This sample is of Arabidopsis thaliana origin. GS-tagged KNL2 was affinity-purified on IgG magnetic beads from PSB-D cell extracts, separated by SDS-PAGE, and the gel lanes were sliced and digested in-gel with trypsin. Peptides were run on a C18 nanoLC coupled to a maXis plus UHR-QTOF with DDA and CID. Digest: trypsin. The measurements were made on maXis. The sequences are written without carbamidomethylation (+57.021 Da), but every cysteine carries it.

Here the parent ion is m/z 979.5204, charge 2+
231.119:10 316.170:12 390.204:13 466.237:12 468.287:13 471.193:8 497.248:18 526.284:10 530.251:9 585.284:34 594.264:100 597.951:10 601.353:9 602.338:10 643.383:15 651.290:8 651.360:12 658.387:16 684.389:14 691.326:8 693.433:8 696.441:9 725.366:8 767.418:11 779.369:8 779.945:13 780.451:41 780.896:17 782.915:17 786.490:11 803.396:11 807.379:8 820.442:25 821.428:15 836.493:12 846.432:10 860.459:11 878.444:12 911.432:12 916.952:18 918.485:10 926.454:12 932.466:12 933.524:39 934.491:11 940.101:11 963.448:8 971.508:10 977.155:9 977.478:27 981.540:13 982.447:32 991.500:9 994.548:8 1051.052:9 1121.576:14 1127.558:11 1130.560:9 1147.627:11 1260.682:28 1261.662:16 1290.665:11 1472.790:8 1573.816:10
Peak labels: y3 +TNR at 390.204, y5 +GM[Oxidation] at 594.264, y7 +LI at 820.442, y8 +L at 933.524, y11 +NNV at 1260.682, y14 +EAL at 1573.816, b6 at 585.284, b9 +LNN at 926.454, y7-NH3 at 803.396, b11-NH3 at 1121.576
Rank 1: IDGVEALNNVLLIGM[Oxidation]TNR
P(correct): 0.90
Modifications: oxidation on M15 | Calculated monoisotopic mass: 1957.0303 Da | Intensity explained: 30% | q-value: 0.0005 | Neutral mass: 1957.026 Da